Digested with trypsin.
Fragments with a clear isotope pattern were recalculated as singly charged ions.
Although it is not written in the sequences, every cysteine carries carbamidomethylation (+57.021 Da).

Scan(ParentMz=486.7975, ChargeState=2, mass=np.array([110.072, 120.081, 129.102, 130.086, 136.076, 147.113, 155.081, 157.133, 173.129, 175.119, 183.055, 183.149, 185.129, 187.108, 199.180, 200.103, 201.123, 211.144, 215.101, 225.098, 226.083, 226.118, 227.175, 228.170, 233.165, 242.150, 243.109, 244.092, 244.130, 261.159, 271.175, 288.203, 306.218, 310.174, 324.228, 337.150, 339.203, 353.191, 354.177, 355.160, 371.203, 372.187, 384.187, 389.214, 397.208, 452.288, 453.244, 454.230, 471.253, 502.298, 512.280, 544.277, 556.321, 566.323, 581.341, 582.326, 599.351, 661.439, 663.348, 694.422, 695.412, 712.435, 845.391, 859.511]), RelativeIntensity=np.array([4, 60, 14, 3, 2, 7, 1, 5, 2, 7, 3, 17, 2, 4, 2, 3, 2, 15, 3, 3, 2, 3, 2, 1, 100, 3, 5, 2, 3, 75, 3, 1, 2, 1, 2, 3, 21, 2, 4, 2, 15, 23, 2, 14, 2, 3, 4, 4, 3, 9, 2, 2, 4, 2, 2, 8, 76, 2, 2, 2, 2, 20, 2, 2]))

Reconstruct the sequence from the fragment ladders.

Precursor m/z 486.7975 at 2+ works out to 971.580 Da neutral mass.

y series, C-terminal end first, starting from the mass of water plus a proton (19.018):
y1 147.113: +128.095 = K
y3 389.214: +242.101 = a mass that would fit N + Q
y4 502.298: +113.084 = L/I
y5 599.351: +97.053 = P
y7 859.511: +260.160 = a mass that would fit F + L/I
From the final y ion to the full peptide (MH+): 113.08 = L/I

b ladder as read from the N-terminus, with a proton (1.007) as the base:
b2 261.159: +260.152 = a mass that would fit F + L/I
b? 712.435: +451.276 = a gap, not read here
What is left from the last b ion to MH+ less water: 242.14 = a mass that would fit E + L/I, or K + N

From b 261.159, y 859.511 and the neutral mass: 147.07 = F
From b 261.159, y 599.351 and the neutral mass: 113.09 = L/I
From b 712.435, y 389.214 and the neutral mass: 128.05 = Q
From b 712.435, y 147.113 and the neutral mass: 114.05 = N

matched_peptide = LFLPIQNK; calculated_mass = 971.580 Da. The mass differences alone cannot distinguish L from I.

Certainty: high
Fragment matches: [(147.113, "y_1"), (389.214, "y_3"), (502.298, "y_4"), (599.351, "y_5"), (859.511, "y_7"), (261.159, "b_2"), (712.435, "b_6"), (129.102, "y_1-H2O"), (130.086, "y_1-NH3"), (244.130, "y_2-NH3"), (371.203, "y_3-H2O"), (372.187, "y_3-NH3"), (582.326, "y_5-NH3"), (694.422, "b_6-H2O"), (695.412, "b_6-NH3"), (233.165, "a_2"), (183.149, "int(LP-CO)"), (211.144, "int(LP)"), (242.150, "int(IQ)"), (243.109, "int(QN)"), (324.228, "int(LPI)"), (339.203, "int(PIQ)"), (452.288, "int(LPIQ)"), (453.244, "int(PIQN)"), (120.081, "imm(F)")]